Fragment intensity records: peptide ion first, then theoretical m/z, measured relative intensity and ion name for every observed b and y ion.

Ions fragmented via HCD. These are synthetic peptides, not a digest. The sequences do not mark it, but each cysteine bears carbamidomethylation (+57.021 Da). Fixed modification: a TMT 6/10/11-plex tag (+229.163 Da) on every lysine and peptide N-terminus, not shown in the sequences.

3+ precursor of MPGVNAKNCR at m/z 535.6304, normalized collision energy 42
1244.673;60[y9] 1147.620;30[y8] 991.530;40[y6] 877.488;20[y5]
806.450;20[y4] 799.433;30[b6] 728.396;60[b5] 715.886;40[b9(2+)]
635.871;30[b8(2+)] 622.840;1000[y9(2+)] 614.353;200[b4] 578.849;70[b7(2+)]
574.314;90[y8(2+)] 545.803;50[y7(2+)] 515.285;330[b3] 496.269;40[y6(2+)]
458.263;30[b2] 449.193;50[y3] 439.247;40[y5(2+)] 403.729;10[y4(2+)]
361.211;580[b1] 335.150;60[y2] 175.119;200[y1]

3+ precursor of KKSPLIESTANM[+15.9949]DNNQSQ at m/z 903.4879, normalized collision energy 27
1281.694;171[b17(2+)] 1238.178;634[b16(2+)] 1174.148;708[b15(2+)] 1117.127;537[b14(2+)]
1060.105;610[b13(2+)] 1002.592;512[b12(2+)] 966.358;49[y8] 929.074;854[b11(2+)]
872.053;1000[b10(2+)] 852.315;73[y7] 836.534;537[b9(2+)] 786.010;342[b8(2+)]
742.494;708[b7(2+)] 705.280;73[y6] 677.973;634[b6(2+)] 621.431;293[b5(2+)]
590.253;98[y5] 587.428;49[b1] 516.363;146[b3(2+)] 476.210;171[y4]
472.847;98[b2(2+)] 362.167;220[y3] 234.108;732[y2] 147.076;463[y1]

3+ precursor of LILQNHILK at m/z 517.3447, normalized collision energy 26
948.583;30[b6] 853.546;10[y5] 811.524;270[b5] 739.503;30[y4]
697.481;140[b4] 602.444;410[y3] 587.879;80[b8(2+)] 569.422;60[b3]
531.337;440[b7(2+)] 489.360;1000[y2] 474.795;840[b6(2+)] 456.338;40[b2]
427.276;50[y5(2+)] 376.276;170[y1] 370.255;130[y4(2+)] 343.254;20[b1]

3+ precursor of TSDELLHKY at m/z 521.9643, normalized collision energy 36
1025.547;10[b7] 902.566;20[y5] 888.488;550[b6] 789.482;140[y4]
775.404;920[b5] 676.398;620[y3] 662.319;1000[b4] 617.337;10[y8(2+)]
539.339;780[y2] 533.277;410[b3] 516.308;40[y6(2+)] 513.277;40[b7(2+)]
451.787;20[y5(2+)] 418.250;20[b2] 395.245;50[y4(2+)] 338.703;380[y3(2+)]
331.218;20[b1]

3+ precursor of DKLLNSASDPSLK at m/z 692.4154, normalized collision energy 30
1402.794;40[b9] 1147.616;20[y9] 1033.573;20[y8] 946.541;20[y7]
928.623;10[b4] 875.504;60[y6] 866.024;30[y12(2+)] 815.539;10[b3]
793.943;20[b11(2+)] 788.472;40[y5] 750.427;10[b10(2+)] 701.901;1000[b9(2+)]
673.445;640[y4] 644.387;120[b8(2+)] 600.871;180[b7(2+)] 576.392;70[y3]
565.353;170[b6(2+)] 521.837;140[b5(2+)] 489.360;60[y2] 464.815;120[b4(2+)]
408.273;70[b3(2+)] 376.276;150[y1] 351.731;30[b2(2+)] 345.197;70[b1]
337.226;100[y4(2+)]

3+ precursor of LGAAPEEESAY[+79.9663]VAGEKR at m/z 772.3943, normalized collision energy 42
1427.629;10[b11] 1289.645;30[y9] 1202.613;20[y8] 1184.600;40[b10]
1131.576;20[y7] 1113.562;40[b9] 1071.032;20[b16(2+)] 1026.531;80[b8]
986.964;20[y16(2+)] 922.935;20[y14(2+)] 897.488;140[b7] 888.546;90[y6]
887.417;80[y13(2+)] 789.478;180[y5] 774.369;20[y11(2+)] 768.445;230[b6]
718.441;110[y4] 709.848;20[y10(2+)] 661.419;10[y3] 645.326;90[y9(2+)]
639.403;20[b5] 601.810;50[y8(2+)] 566.292;20[y7(2+)] 542.350;1000[b4]
532.377;100[y2] 471.313;600[b3] 444.777;70[y6(2+)] 400.276;260[b2]
395.243;100[y5(2+)] 359.724;90[y4(2+)] 343.254;260[b1] 331.213;30[y3(2+)]
266.692;140[y2(2+)] 175.119;300[y1]

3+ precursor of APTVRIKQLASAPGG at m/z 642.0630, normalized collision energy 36
848.038;220[b12(2+)] 812.519;350[b11(2+)] 769.003;120[b10(2+)] 733.485;50[b9(2+)]
676.943;40[b8(2+)] 612.913;10[b7(2+)] 598.376;80[b4] 499.308;20[b3]
377.742;20[b5(2+)] 301.207;170[b1] 301.151;70[y4] 230.114;1000[y3]

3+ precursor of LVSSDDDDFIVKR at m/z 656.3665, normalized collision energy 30
1525.770;10[y11] 1336.647;20[b10] 1223.563;80[b9] 1076.495;480[b8]
1006.625;10[y6] 961.468;270[b7] 896.990;170[b12(2+)] 891.598;20[y5]
846.441;200[b6] 812.923;280[y12(2+)] 763.388;170[y11(2+)] 744.529;20[y4]
731.414;180[b5] 719.872;30[y10(2+)] 676.356;20[y9(2+)] 631.445;30[y3]
618.843;320[y8(2+)] 616.387;20[b4] 561.329;390[y7(2+)] 532.377;10[y2]
529.355;40[b3] 503.816;600[y6(2+)] 446.303;1000[y5(2+)] 442.323;120[b2]
372.768;30[y4(2+)] 343.254;160[b1] 316.226;20[y3(2+)] 266.692;10[y2(2+)]
175.119;150[y1]

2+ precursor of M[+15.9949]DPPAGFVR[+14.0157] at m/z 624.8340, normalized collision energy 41
872.462;20[y8] 814.397;20[b6] 757.436;1000[y7] 660.383;60[y6]
589.285;30[b3] 563.330;30[y5] 492.293;10[y4] 492.233;80[b2]
379.221;20[y7(2+)] 377.206;20[b1] 330.695;10[y6(2+)] 288.203;20[y2]
189.135;330[y1]

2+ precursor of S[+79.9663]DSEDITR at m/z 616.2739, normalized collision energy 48
843.297;70[b5] 720.352;270[y6] 504.278;110[y4] 389.251;700[y3]
276.167;150[y2] 175.119;1000[y1]

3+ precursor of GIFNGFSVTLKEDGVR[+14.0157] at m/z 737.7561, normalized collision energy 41
1346.784;40[y10] 1160.684;50[y8] 1152.625;30[b9] 963.038;30[y15(2+)]
952.509;90[b7] 946.552;70[y6] 934.022;80[b13(2+)] 906.496;30[y14(2+)]
865.477;90[b6] 832.962;20[y13(2+)] 811.987;30[b11(2+)] 775.941;30[y12(2+)]
718.409;150[b5] 661.387;100[b4] 589.294;30[y5] 580.845;50[y8(2+)]
547.344;150[b3] 530.322;50[y7(2+)] 460.251;90[y4] 400.276;300[b2]
345.224;800[y3] 288.203;60[y2] 287.192;230[b1] 189.135;1000[y1]

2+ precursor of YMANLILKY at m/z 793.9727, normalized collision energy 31
1194.712;600[y8] 1063.671;400[y7] 1048.606;340[b7] 992.634;270[y6]
935.522;560[b6] 878.591;200[y5] 822.438;530[b5] 765.507;290[y4]
709.354;430[b4] 703.436;1000[b8(2+)] 652.423;520[y3] 595.311;210[b3]
539.339;370[y2] 524.274;280[b2] 393.234;460[b1]

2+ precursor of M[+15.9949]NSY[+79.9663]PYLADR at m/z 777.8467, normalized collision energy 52
1064.445;10[y8] 977.413;20[y7] 734.383;100[y6] 637.330;20[y5]
578.281;60[b3] 491.249;30[b2] 474.267;90[y4] 377.206;30[b1]
361.183;150[y3] 290.146;110[y2] 175.119;1000[y1]

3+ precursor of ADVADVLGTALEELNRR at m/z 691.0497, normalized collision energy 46
1158.623;20[y10] 970.541;20[b8] 929.516;10[y7] 913.519;40[b7]
828.457;10[y15(2+)] 816.432;10[y6] 800.435;230[b6] 701.367;1000[b5]
687.390;10[y5] 685.891;40[y12(2+)] 636.357;10[y11(2+)] 586.340;130[b4]
579.815;10[y10(2+)] 558.347;30[y4] 551.304;10[y9(2+)] 515.303;190[b3]
500.780;10[y8(2+)] 465.262;10[y7(2+)] 416.234;300[b2] 344.198;30[y5(2+)]
331.220;10[y2] 301.207;60[b1] 279.677;30[y4(2+)] 175.119;210[y1]